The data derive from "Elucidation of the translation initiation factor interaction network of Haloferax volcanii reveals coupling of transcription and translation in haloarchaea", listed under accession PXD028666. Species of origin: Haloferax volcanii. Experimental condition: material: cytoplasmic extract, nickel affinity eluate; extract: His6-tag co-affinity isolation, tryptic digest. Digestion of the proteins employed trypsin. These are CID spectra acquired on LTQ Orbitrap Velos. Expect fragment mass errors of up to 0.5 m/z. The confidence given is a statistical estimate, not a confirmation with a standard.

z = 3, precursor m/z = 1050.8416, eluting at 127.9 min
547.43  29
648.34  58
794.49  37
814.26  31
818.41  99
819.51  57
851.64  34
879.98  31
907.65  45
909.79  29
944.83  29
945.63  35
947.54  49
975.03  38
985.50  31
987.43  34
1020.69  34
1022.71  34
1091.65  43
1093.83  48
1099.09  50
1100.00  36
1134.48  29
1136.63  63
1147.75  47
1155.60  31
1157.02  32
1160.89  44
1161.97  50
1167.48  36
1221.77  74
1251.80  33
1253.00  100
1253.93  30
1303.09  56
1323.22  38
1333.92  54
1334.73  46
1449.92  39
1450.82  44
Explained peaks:
- 547.43: y5
- 648.34: y6
- 818.41: y8
- 947.54: y9
- 1147.75: y11
- 1333.92: y13
- 851.64: y17 2+
- 1449.92: b12
- 909.79: b16 2+
- 944.83: b17 2+
- 1167.48: b21 2+
- 1303.09: b24 2+
- 819.51: y8 isotope
Ranking:
#1 VITNRMDIDEFDPSAIADVTEGLTGSDLR, probable
Modifications: none
Bond coverage: 8 of 28
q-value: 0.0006
Precursor neutral mass: 3149.503 Da